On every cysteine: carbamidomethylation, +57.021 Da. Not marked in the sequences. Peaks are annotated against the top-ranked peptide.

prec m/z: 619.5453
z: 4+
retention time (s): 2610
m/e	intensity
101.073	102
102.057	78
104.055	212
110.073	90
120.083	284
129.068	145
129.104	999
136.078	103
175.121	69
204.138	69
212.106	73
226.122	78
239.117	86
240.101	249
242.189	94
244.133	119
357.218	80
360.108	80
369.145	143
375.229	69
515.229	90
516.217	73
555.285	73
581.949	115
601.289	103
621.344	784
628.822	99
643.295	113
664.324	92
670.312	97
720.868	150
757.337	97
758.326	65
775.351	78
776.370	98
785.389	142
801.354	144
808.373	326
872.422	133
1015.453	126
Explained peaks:
375.23 y3
664.32 y11++
720.87 y12++
785.39 y13++
775.35 b6
357.22 y3-H2O
239.12 b2-H2O
240.10 b2-NH3
369.15 b3-NH3
515.23 b4-H2O
516.22 b4-NH3
643.30 b5-H2O
757.34 b6-H2O
758.33 b6-NH3
101.07 a1
102.06 imm E
104.06 imm M
110.07 imm H
120.08 imm F
136.08 imm Y
Call: QQEFQNMELTHHYGEIDKLD
Assignment confidence: high
Close rivals: none in contention
Modifications: none | Formula: C107H159N29O37S | Calculated monoisotopic mass: 2474.1172 Da | Precursor mass error: +14.1 ppm | Share of listed intensity explained: 39% | Bond coverage: 5 of 19 | Protein: Putative tRNA (cytidine(34)-2'-O)-methyltransferase (trmL, A0A4R9CJE0) | Measured neutral mass: 2474.152 Da | Order not fixed by the main ion series: Q1-N6, T10-D17, K18-D20
Looks chimeric with: IKDEDLKDVMDSYTGK (3+), giving y2 204.14, b2 242.19, y5 555.29, b5 601.29, y6 670.31, y7 801.35, y9 1015.45

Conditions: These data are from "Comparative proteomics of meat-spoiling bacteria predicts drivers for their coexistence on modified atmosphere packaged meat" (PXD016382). Conditions of this sample: material: bacterial cells; medium: meat simulation medium; time: exponential growth phase. The protease here was trypsin. Fragment spectra were generated by HCD and measured on Q Exactive HF-X.